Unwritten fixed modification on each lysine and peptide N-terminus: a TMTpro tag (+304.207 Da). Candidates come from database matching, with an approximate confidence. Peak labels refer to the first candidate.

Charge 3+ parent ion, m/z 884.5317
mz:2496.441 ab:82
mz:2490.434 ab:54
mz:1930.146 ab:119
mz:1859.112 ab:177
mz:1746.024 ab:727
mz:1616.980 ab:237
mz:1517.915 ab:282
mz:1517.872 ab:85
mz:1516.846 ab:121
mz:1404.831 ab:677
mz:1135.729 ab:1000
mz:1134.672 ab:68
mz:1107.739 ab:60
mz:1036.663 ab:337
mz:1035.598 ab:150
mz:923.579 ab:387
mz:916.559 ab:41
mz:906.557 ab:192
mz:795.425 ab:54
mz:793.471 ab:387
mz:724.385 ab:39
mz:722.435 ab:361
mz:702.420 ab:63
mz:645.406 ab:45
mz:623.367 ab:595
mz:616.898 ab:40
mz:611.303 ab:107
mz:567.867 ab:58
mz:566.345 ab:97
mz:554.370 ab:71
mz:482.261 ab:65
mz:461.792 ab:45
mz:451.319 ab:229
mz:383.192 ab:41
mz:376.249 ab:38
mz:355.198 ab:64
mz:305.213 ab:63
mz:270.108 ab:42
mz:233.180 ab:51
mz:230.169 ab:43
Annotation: 1135.729: b5+ | 1746.024: b11+ | 1404.831: b8+ | 623.367: y3+ | 793.471: y5+ | 923.579: b3+ | 722.435: y4+ | 1036.663: b4+ | 1517.915: b9+ | 1616.980: b10+ | 451.319: y1+ | 906.557: y6+ | 1859.112: b12+ | 1035.598: y7+ | 1516.846: y12+ | 1930.146: b13+ | 611.303: internal PGDIVE | 566.345: y2+ | 1134.672: y8+ | 482.261: internal PGDIV | 305.213: whole tag | 1107.739: a5+ | 645.406: b7++ | 270.108: internal PGD | 383.192: internal PGDI | 616.898: b6++ | 376.249: b1+
Sequence: AKDIVPGDIVEIAVGDK
ID confidence: high
Mods: only the fixed ones | Calculated mass: 2650.5727 Da | Mass error: +0.2 ppm | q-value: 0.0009 | From protein: Sarcoplasmic/endoplasmic reticulum calcium ATPase 2 (Atp2a2, O55143) | Location: 142-158 | Protein's organism: Mus musculus | Observed mass: 2650.573 Da

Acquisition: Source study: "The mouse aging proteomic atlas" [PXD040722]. The sample was taken from Mus musculus. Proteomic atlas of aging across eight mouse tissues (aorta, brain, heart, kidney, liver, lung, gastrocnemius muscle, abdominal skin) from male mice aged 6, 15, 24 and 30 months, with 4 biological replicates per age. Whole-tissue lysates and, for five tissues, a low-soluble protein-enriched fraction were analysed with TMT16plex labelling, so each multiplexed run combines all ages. Recorded for this sample: strain: C57BL/6J; genotype: wild type; mixed in run: ages 6, 15, 24 and 30 months. The peptides come from proteins digested with trypsin. The instrument used was Orbitrap Fusion Lumos.